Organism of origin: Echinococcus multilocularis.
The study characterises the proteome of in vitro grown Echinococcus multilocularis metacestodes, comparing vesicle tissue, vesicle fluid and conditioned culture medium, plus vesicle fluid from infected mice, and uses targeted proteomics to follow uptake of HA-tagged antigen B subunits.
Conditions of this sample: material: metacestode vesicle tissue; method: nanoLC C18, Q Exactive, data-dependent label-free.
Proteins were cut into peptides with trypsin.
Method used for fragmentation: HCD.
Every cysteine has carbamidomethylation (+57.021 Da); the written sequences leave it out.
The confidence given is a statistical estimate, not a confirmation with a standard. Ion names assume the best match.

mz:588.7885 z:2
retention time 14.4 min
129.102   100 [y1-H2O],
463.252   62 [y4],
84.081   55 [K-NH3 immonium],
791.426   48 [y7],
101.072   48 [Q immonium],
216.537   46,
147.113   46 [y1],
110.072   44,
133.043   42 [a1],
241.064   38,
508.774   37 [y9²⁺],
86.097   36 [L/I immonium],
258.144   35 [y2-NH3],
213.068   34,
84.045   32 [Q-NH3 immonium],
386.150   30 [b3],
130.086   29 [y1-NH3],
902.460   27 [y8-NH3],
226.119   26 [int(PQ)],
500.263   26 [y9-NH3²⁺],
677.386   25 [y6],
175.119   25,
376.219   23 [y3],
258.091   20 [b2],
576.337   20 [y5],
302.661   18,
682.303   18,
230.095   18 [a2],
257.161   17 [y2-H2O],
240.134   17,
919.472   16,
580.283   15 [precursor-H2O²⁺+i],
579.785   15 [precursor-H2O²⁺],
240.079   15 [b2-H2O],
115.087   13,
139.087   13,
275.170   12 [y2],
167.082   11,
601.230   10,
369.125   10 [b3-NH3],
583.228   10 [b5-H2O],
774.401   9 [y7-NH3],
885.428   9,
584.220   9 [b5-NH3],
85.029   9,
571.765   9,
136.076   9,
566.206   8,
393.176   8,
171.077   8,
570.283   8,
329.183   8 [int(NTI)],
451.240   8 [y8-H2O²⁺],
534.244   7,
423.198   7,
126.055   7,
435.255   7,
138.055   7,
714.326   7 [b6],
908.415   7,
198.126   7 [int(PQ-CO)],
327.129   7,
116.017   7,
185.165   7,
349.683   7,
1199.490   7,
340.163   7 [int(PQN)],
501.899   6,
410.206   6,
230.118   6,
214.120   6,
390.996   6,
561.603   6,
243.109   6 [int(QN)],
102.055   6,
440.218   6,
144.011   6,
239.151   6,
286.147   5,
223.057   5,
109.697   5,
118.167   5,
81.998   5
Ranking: {"CPQNTISTQK": "99%"}
Formula: C47H81N15O18S
Monoisotopic mass: 1175.5605 Da
Precursor mass error: +1.7 ppm
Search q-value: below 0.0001
Source protein: Expressed protein (EmuJ_000303000, A0A068XT66)
Protein positions: 265-274
Taxon: Echinococcus multilocularis